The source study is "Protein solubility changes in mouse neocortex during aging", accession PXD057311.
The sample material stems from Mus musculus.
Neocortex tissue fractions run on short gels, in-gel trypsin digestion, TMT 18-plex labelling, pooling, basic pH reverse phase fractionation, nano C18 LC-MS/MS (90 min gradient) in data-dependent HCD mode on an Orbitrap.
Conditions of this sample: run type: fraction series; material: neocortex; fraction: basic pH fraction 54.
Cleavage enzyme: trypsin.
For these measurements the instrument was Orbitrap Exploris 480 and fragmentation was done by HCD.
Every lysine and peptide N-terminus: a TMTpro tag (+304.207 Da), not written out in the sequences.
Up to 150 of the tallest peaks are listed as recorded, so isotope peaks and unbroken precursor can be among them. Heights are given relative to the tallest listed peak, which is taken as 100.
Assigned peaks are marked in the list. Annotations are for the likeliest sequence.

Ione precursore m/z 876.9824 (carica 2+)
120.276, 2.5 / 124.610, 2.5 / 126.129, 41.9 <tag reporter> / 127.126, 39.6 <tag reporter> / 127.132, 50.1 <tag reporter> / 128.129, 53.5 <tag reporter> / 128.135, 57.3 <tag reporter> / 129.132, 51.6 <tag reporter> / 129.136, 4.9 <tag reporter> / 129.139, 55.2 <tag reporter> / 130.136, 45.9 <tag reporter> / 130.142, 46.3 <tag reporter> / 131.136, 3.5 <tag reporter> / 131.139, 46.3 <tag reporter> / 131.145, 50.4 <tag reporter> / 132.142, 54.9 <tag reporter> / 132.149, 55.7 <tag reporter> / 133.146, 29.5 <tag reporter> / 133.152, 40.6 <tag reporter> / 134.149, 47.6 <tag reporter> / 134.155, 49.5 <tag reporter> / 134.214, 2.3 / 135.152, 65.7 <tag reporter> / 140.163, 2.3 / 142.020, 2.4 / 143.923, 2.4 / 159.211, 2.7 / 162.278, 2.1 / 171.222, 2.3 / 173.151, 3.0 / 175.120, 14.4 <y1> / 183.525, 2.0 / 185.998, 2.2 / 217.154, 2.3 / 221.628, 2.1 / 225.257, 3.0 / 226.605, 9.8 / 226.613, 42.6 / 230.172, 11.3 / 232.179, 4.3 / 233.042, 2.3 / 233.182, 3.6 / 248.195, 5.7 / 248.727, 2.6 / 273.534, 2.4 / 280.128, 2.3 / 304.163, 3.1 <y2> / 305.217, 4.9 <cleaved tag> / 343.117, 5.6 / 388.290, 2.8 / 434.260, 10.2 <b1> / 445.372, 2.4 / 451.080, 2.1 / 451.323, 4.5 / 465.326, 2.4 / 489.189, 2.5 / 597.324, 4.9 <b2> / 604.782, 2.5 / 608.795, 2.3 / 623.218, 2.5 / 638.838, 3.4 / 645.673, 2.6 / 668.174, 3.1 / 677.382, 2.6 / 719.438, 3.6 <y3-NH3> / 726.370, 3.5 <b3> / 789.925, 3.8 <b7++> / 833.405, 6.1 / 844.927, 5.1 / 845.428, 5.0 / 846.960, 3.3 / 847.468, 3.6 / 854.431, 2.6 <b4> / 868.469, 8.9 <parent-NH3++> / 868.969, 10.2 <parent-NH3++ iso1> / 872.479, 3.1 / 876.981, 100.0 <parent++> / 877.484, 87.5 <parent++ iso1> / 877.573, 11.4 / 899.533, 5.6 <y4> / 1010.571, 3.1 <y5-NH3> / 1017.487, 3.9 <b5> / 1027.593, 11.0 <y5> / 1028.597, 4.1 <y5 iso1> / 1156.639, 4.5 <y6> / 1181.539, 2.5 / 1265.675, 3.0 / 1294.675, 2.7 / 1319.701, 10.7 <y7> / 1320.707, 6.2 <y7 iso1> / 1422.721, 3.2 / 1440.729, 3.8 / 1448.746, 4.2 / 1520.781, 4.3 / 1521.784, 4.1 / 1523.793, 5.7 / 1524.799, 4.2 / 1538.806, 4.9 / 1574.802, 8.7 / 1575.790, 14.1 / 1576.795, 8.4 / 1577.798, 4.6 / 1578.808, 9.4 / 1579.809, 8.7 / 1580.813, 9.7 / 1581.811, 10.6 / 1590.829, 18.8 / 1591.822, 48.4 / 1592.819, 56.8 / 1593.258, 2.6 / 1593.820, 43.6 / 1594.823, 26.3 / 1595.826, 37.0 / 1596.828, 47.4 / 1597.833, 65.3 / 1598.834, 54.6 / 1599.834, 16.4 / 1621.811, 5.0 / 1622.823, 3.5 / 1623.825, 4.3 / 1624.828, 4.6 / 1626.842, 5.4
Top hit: EYEQYKER [0.99]
Formula: C66[13C]14H123N15[15N]4O24 | Intensity explained: 61% | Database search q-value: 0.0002 | Protein match: STAM-binding protein (Stambp, Q9CQ26) | Location: 117-124 | Measured neutral mass: 1751.950 Da